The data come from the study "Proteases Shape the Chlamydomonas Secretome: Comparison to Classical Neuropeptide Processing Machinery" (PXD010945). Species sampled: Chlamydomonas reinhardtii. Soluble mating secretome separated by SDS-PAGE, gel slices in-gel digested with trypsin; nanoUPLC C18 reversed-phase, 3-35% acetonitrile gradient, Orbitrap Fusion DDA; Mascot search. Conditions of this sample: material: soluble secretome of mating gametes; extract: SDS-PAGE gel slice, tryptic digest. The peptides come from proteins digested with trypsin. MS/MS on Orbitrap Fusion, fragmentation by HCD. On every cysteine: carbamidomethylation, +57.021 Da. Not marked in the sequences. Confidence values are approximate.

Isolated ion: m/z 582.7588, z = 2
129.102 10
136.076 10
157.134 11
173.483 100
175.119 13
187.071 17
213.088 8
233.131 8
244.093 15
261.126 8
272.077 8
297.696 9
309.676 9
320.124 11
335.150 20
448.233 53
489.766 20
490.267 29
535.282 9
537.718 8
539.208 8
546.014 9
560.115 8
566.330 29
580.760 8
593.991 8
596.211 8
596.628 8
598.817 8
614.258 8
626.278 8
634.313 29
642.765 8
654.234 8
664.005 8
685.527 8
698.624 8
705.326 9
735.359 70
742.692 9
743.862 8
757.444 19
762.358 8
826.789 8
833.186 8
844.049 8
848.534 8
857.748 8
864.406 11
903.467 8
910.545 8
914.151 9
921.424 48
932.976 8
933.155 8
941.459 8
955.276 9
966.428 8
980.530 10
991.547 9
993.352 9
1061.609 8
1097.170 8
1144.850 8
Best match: GGEGETWLCR
Posterior probability: 0.99
Mods: only the fixed ones; Formula: C48H73N15O17S; Mass error: +0.1 ppm; Explained intensity: 29%; Protein match: Uncharacterized protein (CHLRE_16g657350v5, A8J8I4); Protein positions: 56-65; Organism: Chlamydomonas reinhardtii
Peak annotations: 175.119 is y1, 244.093 is b3, 335.150 is y2, 448.233 is y3, 634.313 is y4, 735.359 is y5, 864.406 is y6, 921.424 is y7